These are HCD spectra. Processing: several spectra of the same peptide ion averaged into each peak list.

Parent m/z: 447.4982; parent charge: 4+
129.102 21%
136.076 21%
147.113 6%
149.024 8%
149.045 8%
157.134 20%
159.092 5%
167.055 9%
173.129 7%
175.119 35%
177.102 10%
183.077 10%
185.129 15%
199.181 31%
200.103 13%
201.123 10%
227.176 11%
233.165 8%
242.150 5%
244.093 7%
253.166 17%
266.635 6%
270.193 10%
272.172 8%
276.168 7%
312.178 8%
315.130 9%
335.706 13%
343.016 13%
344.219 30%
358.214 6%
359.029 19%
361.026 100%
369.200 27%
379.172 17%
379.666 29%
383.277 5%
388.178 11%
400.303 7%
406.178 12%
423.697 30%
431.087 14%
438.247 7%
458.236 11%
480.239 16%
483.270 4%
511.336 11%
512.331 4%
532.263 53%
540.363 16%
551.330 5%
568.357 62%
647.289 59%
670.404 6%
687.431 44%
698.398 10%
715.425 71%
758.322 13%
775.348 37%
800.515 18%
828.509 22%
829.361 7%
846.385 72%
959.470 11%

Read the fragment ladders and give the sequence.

The 4+ precursor ion, m/z 447.4982, has neutral mass 1785.964 Da.

The y series is read from the C-terminus and starts from water plus a proton (19.018):
y1 175.119: +156.101 = R
y2 312.178: +137.059 = H
y3 369.200: +57.022 = G
y4 532.263: +163.063 = Y
y5 647.289: +115.026 = D
y6 775.348: +128.059 = Q
y7 846.385: +71.037 = A
y8 959.470: +113.085 = L/I
The whole peptide (MH+) lies 827.50 above the last y ion, matching a gap, left open

b series from the N-terminal end, starting value H+ (1.007):
b2 270.193: +269.186 = a gap consistent with L/I + R
b3 383.277: +113.084 = L/I
b4 511.336: +128.059 = Q
b5 568.357: +57.021 = G
b6 715.425: +147.068 = F
b7 828.509: +113.084 = L/I

Reading, N- to C-terminus: [269.186 Da]LQGFLLAQDYGHR (unresolved stretches are given as masses). Any L could be I.

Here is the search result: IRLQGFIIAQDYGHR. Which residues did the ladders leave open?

IR weighs 269.185, for the gap of 269.186.
Total: 1785.964 Da calculated, 1785.964 Da from the precursor.

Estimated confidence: confident
Interpreted peaks: 136.076 imm Y, 157.134 internal IA-CO, 175.119 y1, 185.129 internal IA, 199.181 internal II-CO, 200.103 internal AQ, 227.176 internal II, 242.150 internal LQ, 244.093 internal QD, 253.166 b2-NH3, 266.635 y4²⁺, 270.193 b2, 276.168 b5-NH3²⁺, 312.178 y2, 315.130 internal AQD, 358.214 b6²⁺, 369.200 y3, 379.172 y6-H2O²⁺, 379.666 y6-NH3²⁺, 383.277 b3, 388.178 y6²⁺, 423.697 y7²⁺, 480.239 y8²⁺, 511.336 b4, 512.331 b4 13C, 532.263 y4, 540.363 a5, 551.330 b5-NH3, 568.357 b5, 647.289 y5, 687.431 a6, 698.398 b6-NH3, 715.425 b6, 758.322 y6-NH3, 775.348 y6, 800.515 a7, 828.509 b7, 829.361 y7-NH3, 846.385 y7, 959.470 y8